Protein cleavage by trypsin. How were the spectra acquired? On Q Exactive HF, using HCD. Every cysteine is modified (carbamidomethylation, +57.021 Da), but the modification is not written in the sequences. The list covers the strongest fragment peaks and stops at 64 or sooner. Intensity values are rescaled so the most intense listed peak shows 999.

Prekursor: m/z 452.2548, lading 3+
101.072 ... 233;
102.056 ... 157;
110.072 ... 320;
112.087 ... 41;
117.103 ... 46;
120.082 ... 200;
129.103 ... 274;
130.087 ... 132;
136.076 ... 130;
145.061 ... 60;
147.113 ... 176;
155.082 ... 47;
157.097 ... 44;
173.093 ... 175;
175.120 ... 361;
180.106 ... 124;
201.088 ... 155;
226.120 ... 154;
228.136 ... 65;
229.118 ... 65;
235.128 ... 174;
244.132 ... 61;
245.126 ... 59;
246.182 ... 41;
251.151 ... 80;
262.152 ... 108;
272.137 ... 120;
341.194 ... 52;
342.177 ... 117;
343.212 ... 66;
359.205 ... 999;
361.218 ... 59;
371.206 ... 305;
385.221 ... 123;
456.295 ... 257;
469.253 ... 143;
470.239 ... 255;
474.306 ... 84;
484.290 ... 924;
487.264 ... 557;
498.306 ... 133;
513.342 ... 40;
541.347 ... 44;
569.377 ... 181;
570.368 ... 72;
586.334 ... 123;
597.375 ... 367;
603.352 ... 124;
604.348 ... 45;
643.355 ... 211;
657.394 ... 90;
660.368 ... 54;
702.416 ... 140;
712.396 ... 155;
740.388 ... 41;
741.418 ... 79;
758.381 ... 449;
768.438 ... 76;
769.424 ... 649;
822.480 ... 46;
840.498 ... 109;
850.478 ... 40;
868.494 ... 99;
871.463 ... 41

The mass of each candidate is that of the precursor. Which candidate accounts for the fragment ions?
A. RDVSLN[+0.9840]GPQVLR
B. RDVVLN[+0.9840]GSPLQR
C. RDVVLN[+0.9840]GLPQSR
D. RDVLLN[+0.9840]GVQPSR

Answer: D
Ion types: b and y; matched: 3 for A, 4 for B, 7 for C and 16 for D.

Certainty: 0.99
Assignments:
101.072  imm. Q
112.087  imm. R-NH3
129.103  internal-GV-CO
157.097  internal-GV
175.120  y1
180.106  y3^2
226.120  internal-QP
228.136  internal-VQ
229.118  internal-LN[+0.9840]
235.128  y4-H2O^2
245.126  y2-NH3
262.152  y2
272.137  b2
341.194  y3-H2O
342.177  y3-NH3
343.212  a3
359.205  y3
371.206  b3
456.295  a4
469.253  y4-H2O
470.239  y4-NH3
484.290  b4
487.264  y4
569.377  a5
586.334  y5
597.375  b5
643.355  y6
712.396  b6
758.381  y7
769.424  b7
840.498  a8
850.478  b8-H2O
868.494  b8
871.463  y8